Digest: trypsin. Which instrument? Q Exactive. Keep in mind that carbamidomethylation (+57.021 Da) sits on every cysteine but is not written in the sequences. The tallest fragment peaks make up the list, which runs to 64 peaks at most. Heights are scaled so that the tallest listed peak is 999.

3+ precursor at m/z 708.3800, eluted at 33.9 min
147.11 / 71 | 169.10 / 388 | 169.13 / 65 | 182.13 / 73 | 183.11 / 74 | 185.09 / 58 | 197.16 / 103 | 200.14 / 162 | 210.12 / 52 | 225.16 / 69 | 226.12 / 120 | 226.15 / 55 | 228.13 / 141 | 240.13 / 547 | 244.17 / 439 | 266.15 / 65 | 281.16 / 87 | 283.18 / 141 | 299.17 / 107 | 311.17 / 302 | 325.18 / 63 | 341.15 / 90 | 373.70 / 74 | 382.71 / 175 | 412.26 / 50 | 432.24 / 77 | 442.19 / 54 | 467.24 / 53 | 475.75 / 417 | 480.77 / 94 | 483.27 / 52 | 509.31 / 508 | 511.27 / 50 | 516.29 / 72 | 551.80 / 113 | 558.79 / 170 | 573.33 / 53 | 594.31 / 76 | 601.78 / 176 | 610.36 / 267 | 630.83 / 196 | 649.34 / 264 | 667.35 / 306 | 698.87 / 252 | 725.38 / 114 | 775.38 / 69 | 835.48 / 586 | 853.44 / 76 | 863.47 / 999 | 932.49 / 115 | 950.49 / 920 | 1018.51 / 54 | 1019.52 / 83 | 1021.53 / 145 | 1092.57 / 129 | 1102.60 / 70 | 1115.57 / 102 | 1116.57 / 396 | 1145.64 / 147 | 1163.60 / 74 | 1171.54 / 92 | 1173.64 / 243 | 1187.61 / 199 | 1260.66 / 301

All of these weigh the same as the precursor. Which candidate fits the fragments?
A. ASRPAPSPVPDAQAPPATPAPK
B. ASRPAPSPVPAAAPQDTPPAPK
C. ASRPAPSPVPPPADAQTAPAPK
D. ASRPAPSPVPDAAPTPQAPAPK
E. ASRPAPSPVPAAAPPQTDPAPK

B. Compare the matched b and y ions: 12 for A, 25 for B, 12 for C, 12 for D and 22 for E.

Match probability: 99%
Peak identities:
147.11: y1
169.10: int(PA)
185.09: int(PS)
226.12: int(PQ)
226.15: y2-H2O
240.13: int(PAA)
244.17: y2
266.15: int(PAP)
311.17: int(PAAA)
325.18: b7-H2O^2
341.15: int(PQD)
373.70: b8-H2O^2
382.71: b8^2
412.26: y4
432.24: b9^2
442.19: int(PQDT)
467.24: y9-NH3^2
475.75: y9^2
480.77: b10^2
483.27: b5
509.31: y5
511.27: y10^2
516.29: b11^2
551.80: b12^2
610.36: y6
630.83: y13^2
649.34: b7-H2O
667.35: b7
725.38: y7
835.48: a9
853.44: y8
863.47: b9
932.49: y9-H2O
950.49: y9
1021.53: y10
1092.57: y11
1102.60: b12
1145.64: a13
1163.60: y12
1173.64: b13
1260.66: y13